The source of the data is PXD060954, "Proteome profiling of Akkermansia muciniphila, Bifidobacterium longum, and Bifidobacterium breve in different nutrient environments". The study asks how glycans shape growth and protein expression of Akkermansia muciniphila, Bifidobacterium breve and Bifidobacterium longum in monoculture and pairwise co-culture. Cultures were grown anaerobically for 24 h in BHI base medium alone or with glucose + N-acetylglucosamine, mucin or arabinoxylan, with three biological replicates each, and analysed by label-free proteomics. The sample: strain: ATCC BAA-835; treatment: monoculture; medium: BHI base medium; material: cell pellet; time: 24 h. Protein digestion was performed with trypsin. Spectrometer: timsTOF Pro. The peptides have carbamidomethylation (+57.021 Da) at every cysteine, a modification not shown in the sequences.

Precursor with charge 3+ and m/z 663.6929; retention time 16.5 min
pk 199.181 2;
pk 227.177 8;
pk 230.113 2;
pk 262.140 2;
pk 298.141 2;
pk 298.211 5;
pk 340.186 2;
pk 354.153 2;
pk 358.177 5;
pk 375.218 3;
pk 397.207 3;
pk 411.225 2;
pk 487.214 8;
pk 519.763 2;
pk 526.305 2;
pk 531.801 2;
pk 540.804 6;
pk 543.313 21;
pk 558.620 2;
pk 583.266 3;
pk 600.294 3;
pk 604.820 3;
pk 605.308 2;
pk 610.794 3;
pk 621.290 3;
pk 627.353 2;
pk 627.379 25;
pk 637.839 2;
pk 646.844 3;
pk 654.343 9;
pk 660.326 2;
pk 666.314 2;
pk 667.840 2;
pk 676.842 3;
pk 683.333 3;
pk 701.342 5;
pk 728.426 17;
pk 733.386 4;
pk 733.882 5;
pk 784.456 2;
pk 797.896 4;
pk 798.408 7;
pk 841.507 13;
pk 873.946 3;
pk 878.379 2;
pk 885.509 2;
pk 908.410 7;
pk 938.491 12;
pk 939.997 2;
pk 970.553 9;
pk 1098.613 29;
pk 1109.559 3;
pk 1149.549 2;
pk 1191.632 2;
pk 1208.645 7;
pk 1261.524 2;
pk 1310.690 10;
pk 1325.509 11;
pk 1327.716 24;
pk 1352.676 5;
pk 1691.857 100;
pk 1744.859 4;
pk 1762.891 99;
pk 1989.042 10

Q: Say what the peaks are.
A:
a2 199.181
b2 227.177
y2 262.140
int. APE 298.141
b3 298.211
int. PEI 340.186
y3 375.218
int. PAID 397.207
int. IAPE 411.225
y5 543.313
y11++ 604.820
y6-NH3 654.343
y13-H2O++ 667.840
y13++ 676.842
y14++ 733.386
y14++ iso1 733.882
y7 784.456
y15++ 797.896
y8 885.509
y18++ 938.491
y13 1352.676
y16 1691.857
y17 1762.891

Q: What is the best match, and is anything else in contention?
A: IIAPEISGHDATLQPAIDK
Match probability: 0.99

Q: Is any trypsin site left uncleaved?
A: None were missed.